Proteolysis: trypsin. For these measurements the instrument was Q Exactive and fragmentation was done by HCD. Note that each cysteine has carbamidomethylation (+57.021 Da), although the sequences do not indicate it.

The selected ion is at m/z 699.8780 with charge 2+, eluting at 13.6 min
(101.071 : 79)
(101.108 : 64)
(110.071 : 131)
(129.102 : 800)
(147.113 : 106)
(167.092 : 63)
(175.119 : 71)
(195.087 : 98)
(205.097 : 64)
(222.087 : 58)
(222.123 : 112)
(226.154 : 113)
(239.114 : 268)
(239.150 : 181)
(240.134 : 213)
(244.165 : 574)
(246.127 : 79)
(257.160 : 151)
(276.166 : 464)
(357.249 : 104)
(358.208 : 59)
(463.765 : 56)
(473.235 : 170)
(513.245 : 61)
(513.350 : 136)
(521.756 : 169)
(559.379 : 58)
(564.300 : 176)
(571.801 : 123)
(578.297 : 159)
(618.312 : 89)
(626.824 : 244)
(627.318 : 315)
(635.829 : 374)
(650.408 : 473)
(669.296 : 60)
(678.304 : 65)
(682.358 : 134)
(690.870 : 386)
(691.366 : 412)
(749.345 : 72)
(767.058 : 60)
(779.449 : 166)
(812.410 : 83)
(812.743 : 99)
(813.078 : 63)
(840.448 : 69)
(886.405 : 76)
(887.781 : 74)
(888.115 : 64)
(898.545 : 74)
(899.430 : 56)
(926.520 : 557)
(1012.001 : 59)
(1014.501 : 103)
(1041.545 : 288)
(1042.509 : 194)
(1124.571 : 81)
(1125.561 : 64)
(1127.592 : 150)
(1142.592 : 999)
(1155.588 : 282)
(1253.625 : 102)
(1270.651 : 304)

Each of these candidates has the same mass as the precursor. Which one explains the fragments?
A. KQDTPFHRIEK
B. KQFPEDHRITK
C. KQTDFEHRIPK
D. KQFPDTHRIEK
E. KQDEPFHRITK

Result: C, KQTDFEHRIPK. b and y ions matched to peaks: 10 for A, 7 for B, 23 for C, 7 for D and 7 for E.

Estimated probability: 0.99
Labelled peaks: y1 (147.113), y2 (244.165), y3 (357.249), y4 (513.350), y5 (650.408), y6 (779.449), y7 (926.520), y7++ (463.765), y8 (1041.545), y9 (1142.592), y9++ (571.801), y10 (1270.651), y10++ (635.829), b2 (257.160), b3 (358.208), b4 (473.235), b6 (749.345), b7 (886.405), b8 (1042.509), b8++ (521.756), b9 (1155.588), b9++ (578.297), b10++ (626.824), y1-H2O (129.102), y2-H2O (226.154), y9-NH3 (1125.561), y10-NH3 (1253.625), y10-NH3++ (627.318), b2-H2O (239.150), b2-NH3 (240.134), b8-NH3++ (513.245), b10-NH3++ (618.312), a1 (101.108), a9 (1127.592), parent-H2O++ (690.870), parent-NH3++ (691.366), immonium Q (101.071), immonium H (110.071)